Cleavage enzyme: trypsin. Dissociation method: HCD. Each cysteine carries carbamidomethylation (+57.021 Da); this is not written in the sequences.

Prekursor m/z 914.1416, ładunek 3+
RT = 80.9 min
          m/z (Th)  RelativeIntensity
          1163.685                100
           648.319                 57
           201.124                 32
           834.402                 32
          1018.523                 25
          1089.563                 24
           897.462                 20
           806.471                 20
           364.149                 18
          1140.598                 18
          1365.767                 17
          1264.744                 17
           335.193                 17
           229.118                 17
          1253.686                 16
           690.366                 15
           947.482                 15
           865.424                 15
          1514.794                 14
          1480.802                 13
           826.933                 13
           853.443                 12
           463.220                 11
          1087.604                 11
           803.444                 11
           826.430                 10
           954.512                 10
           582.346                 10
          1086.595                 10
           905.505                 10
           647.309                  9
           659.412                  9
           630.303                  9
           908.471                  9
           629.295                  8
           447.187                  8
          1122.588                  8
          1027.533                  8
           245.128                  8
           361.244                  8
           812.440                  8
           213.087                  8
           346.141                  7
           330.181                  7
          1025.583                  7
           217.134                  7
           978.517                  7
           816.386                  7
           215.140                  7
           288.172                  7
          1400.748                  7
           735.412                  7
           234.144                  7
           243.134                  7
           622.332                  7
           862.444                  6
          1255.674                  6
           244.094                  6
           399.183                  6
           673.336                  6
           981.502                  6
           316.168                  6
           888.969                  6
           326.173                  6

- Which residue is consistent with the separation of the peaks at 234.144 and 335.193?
  The gap amounts to 101.049; the matching residue is threonine (T) at residue mass 101.048.

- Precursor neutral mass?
  With 1.00728 as the proton mass, (m/z − 1.00728) × 3 = 2739.403 Da.

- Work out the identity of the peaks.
  234.144 is y2; 335.193 is y3; 648.319 is y6; 834.402 is y7; 947.482 is y8; 1018.523 is y9; 1089.563 is y10; 229.118 is b2; 1027.533 is b9; 1140.598 is b10; 1253.686 is b11; 1400.748 is b12; 1514.794 is b13; 826.430 is b14++; 897.462 is b16++; 630.303 is y6-H2O; 816.386 is y7-H2O; 1122.588 is b10-H2O; 853.443 is b15-NH3++; 888.969 is b16-NH3++; 201.124 is a2; 908.471 is parent-NH3+++; 215.140 is internal LT; 826.933 is b14++ 13C

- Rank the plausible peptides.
  DLIGNHLTYLLFNHAAIWPTDTSK (almost certain, 99%)

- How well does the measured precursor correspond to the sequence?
  Calculated m/z 914.1413 implies an error of +0.3 ppm.

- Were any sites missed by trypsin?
  None.

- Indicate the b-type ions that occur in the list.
  b2, b9, b10, b11, b12, b13, b14 and b16.

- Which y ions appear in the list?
  y2, y3, y6, y7, y8, y9 and y10.